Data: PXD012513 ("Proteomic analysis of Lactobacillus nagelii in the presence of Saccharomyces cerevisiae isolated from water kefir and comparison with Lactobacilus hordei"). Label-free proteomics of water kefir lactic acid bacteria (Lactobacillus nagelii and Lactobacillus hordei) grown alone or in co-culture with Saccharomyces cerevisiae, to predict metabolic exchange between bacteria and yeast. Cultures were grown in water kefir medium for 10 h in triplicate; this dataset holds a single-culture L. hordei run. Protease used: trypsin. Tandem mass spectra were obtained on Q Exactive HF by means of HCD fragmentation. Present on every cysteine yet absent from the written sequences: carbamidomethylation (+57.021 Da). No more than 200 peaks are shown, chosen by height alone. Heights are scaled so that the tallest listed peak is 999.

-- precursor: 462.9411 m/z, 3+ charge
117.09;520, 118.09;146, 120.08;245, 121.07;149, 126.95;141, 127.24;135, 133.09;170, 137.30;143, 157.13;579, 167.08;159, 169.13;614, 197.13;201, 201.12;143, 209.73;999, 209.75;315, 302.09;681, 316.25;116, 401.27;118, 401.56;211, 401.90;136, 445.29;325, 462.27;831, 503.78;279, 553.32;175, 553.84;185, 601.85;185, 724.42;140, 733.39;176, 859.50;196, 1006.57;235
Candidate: ALPVFNTDKLIR
Estimated confidence: high, 90%
Mods: none
Formula: C64H107N17O17
Calculated mass: 1385.8031 Da
Share of listed intensity explained: 22%
Cleavages seen: 4 of 11
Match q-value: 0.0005
Protein: Xaa-Pro dipeptidyl-peptidase (pepX, A0A3Q8CS18)
Position in protein: 173-184
Ion assignments:
859.50	y7
1006.57	y8
503.78	y8++
553.32	y9++
601.85	y10++
157.13	a2
120.08	imm F